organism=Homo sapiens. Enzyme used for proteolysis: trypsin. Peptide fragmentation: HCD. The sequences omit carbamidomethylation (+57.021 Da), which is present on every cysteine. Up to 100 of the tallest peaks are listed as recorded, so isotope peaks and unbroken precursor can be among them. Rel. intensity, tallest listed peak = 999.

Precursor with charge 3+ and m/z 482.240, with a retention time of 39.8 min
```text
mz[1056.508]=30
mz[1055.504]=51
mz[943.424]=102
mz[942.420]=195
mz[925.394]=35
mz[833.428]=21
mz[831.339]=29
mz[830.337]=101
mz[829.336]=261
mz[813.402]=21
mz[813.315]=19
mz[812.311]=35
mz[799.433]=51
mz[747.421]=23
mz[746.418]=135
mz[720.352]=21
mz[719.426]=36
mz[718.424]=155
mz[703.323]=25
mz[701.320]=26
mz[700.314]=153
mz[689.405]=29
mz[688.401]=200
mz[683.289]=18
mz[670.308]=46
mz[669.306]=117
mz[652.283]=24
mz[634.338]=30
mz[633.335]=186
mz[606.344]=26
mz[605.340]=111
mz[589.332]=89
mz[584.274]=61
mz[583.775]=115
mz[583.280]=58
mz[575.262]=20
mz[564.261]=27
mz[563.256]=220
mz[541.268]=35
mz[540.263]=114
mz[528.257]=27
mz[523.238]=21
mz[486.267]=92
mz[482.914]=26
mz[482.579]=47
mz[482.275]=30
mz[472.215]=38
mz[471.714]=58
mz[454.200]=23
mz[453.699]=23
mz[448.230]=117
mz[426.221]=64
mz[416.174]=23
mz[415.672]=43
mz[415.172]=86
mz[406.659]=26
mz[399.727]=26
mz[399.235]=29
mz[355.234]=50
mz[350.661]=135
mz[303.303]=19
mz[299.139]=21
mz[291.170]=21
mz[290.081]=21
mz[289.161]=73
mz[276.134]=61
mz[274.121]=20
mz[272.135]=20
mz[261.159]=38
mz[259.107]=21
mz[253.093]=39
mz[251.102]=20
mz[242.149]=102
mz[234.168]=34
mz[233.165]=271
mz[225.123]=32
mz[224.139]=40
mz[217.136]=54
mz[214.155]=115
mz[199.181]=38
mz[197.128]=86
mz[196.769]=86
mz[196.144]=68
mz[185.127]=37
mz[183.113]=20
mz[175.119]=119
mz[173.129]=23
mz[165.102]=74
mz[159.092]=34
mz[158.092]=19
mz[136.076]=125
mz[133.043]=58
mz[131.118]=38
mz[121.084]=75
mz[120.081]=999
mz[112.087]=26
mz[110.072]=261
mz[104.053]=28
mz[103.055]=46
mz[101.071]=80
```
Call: FLQLLCENHNR as its M+1 isotope (confidence 0.80); alternatively FLQ(deam)LLCENHNR (confidence 0.10)
Deamidation and a 13C precursor both add about 1 Da.
Precursor neutral mass: 1443.698 Da (M+1 peak)
Ions assigned, taking the likeliest candidate:
m/z 101.071: immonium Q
m/z 110.072: immonium H
m/z 112.087: immonium R-NH3
m/z 120.081: immonium F
m/z 121.084: immonium F+i
m/z 133.043: immonium C(cam)
m/z 158.092: y1-NH3
m/z 175.119: y1
m/z 214.155: int. LQ-CO
m/z 233.165: a2
m/z 234.168: a2+i
m/z 242.149: int. LQ
m/z 261.159: b2
m/z 272.135: y2-NH3
m/z 274.121: int. LC
m/z 289.161: y2
m/z 290.081: int. CE
m/z 355.234: int. LQL
m/z 406.659: y6-NH3^2
m/z 415.172: y6^2
m/z 415.672: y6^2+i
m/z 416.174: y6^2+2i
m/z 426.221: y3
m/z 471.714: y7^2
m/z 472.215: y7^2+i
m/z 523.238: y4-NH3
m/z 528.257: y8^2
m/z 540.263: y4
m/z 541.268: y4+i
m/z 583.280: y9-H2O^2
m/z 583.775: y9-NH3^2
m/z 584.274: y9-NH3^2+i
m/z 652.283: y5-NH3
m/z 669.306: y5
m/z 670.308: y5+i
m/z 812.311: y6-NH3
m/z 813.315: y6-NH3+i
m/z 829.336: y6
m/z 830.337: y6+i
m/z 831.339: y6+2i
m/z 925.394: y7-NH3
m/z 942.420: y7
m/z 943.424: y7+i
m/z 1055.504: y8
m/z 1056.508: y8+i